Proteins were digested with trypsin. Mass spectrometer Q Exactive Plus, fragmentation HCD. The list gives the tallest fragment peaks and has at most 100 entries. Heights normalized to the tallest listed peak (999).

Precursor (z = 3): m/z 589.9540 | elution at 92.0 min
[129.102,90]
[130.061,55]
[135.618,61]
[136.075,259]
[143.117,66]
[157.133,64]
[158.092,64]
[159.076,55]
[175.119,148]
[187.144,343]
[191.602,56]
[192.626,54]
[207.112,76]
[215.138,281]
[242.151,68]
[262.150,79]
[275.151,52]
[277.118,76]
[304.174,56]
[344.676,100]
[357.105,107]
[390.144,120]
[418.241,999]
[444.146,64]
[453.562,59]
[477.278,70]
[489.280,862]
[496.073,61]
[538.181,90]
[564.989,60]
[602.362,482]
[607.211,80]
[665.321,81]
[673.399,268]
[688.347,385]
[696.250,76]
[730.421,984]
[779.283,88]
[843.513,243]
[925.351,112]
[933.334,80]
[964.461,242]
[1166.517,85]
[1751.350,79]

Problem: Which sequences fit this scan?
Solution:
* N[Deamidated]GSDYSATQIGALAGVSR 0.95

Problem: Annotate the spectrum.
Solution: 136.075: Y immonium, 158.092: y1-NH3, 159.076: int(SA), 175.119: y1, 242.151: int(QI), 262.150: y2, 357.105: b4-H2O, 418.241: y4, 477.278: y10-H2O^2+, 489.280: y5, 538.181: b5, 602.362: y6, 673.399: y7, 696.250: b7, 730.421: y8, 779.283: b8-H2O, 843.513: y9, 925.351: b9

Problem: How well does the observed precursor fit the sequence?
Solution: Error -1.9 ppm vs. calculated m/z 589.9551.